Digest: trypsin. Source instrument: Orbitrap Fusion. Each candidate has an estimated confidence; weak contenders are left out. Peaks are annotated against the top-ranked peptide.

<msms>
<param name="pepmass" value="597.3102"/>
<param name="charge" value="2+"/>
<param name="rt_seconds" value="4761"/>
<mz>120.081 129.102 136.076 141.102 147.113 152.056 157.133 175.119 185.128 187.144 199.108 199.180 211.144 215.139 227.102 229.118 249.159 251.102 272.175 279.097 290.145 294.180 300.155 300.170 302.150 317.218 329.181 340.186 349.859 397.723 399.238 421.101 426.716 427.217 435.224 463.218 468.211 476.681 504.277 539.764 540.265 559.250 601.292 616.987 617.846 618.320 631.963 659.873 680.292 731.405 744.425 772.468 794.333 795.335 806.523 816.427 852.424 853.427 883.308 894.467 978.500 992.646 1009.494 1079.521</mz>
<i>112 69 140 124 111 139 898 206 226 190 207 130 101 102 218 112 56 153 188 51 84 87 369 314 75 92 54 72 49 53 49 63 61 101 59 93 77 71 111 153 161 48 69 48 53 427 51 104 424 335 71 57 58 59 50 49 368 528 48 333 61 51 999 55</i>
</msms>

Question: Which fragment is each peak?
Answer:
136.076  imm Y
157.133  a2
175.119  y1
185.128  b2
187.144  TL-CO internal
215.139  TL internal
229.118  ID internal
251.102  DY-CO internal
279.097  DY internal
290.145  y2
300.155  b3
329.181  LNT internal
435.224  a4
463.218  b4
504.277  y4
601.292  y5-NH3
618.320  y5
731.405  y6
894.467  y7
1009.494  y8

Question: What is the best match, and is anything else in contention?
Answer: AIDYLNTLDR
Certainty: high, 99%
Alternatives: -

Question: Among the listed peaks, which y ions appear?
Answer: y1, y2, y4, y5, y6, y7 and y8.

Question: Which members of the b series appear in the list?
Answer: b2, b3 and b4.

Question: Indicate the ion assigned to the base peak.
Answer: The ion at m/z 1009.494 is y8, corresponding to the last 8 residues (DYLNTLDR), charge 1+.

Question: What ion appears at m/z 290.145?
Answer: m/z 290.145 = y2; the last 2 residues (DR), charge 1+.